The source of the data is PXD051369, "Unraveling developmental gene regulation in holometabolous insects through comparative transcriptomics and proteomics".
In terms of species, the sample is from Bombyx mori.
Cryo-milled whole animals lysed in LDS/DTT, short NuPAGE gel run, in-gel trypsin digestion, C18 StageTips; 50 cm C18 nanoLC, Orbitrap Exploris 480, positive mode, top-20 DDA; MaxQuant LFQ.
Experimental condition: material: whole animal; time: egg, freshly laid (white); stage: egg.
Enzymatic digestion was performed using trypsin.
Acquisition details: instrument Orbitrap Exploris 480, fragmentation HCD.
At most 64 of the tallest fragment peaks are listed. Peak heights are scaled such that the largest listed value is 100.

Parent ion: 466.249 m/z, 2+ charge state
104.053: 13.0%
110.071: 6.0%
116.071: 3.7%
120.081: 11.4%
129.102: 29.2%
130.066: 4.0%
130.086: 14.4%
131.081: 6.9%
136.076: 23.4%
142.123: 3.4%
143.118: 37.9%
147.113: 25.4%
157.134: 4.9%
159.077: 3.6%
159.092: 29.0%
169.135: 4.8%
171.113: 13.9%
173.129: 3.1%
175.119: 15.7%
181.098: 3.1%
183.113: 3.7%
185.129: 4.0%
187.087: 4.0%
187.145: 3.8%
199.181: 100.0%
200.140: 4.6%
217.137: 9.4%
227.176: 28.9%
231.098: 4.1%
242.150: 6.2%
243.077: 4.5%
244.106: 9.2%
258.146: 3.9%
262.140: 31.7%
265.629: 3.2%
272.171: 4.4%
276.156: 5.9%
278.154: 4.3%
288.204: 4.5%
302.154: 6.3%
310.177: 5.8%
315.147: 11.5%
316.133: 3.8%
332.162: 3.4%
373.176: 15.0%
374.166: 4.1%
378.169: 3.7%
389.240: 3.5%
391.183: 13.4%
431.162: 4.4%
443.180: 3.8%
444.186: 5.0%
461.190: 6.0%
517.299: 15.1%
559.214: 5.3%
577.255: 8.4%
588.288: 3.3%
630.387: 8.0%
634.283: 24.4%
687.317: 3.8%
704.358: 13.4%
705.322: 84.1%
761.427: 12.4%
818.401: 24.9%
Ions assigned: a2 = 199.181 | y6 = 705.322 | y2 = 262.140 | y1-18 = 129.102 | imm W = 159.092 | b2 = 227.176 | y1 = 147.113 | y7 = 818.401 | y5 = 634.283 | y3-18 = 373.176 | y1-17 = 130.086 | y3 = 391.183 | AGW internal = 315.147 | GW internal = 244.106 | LAG internal = 242.150 | AGWE internal = 444.186 | LA-28 internal = 157.134 | LA internal = 185.129 | y6-18 = 687.317
Candidates:
1. LLAGWEDK 99%
Mods: none
Chemical formula: C43H66N10O13
Cleavages seen: 6 of 7
Taxon: Bombyx mori